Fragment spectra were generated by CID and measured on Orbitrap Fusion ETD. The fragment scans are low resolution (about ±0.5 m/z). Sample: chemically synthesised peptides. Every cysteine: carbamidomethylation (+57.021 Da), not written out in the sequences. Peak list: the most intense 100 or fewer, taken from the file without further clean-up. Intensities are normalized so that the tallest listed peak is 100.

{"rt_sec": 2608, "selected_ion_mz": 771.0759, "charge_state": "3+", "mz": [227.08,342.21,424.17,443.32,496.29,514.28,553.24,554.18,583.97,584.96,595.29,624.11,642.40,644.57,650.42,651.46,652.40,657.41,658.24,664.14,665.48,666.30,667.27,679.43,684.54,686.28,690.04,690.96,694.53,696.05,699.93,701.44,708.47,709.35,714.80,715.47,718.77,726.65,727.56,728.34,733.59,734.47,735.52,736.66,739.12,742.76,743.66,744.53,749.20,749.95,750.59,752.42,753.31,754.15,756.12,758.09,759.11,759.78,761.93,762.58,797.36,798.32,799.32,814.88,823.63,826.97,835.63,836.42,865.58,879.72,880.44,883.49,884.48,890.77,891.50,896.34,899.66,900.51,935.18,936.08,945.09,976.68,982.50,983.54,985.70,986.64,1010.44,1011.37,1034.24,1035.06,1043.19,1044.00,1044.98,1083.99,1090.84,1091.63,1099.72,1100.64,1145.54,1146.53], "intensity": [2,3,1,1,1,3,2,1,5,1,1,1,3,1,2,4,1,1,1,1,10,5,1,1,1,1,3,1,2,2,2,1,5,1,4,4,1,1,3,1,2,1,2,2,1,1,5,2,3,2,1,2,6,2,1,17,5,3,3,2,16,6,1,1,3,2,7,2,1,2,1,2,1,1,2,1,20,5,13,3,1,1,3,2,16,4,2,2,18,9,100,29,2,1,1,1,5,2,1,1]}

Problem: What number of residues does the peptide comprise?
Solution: It has 19 residues.

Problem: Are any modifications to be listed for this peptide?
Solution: Modifications to report: none.

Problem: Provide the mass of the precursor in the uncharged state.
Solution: 2310.206 Da [(m/z − 1.00728) × 3].

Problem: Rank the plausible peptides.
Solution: LLDTAQQIVYRNVMLENYK
Assignment confidence: very strong
Other contenders: nothing close

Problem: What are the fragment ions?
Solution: 342.21 = b3, 514.28 = b5, 553.24 = y4, 583.97 = y9^2, 665.48 = y10^2, 708.47 = b12^2, 714.80 = y11^2, 752.42 = b7-18, 753.31 = b7-17, 754.15 = b7-17+i, 758.09 = b13^2, 797.36 = y6, 798.32 = y6+i, 823.63 = b14^2, 835.63 = y13^2, 883.49 = b8, 884.48 = b8+i, 899.66 = y14^2, 935.18 = y15^2, 982.50 = b9, 983.54 = b9+i, 985.70 = y16^2, 1010.44 = y8, 1011.37 = y8+i, 1034.24 = y17-18^2, 1043.19 = y17^2, 1099.72 = y18^2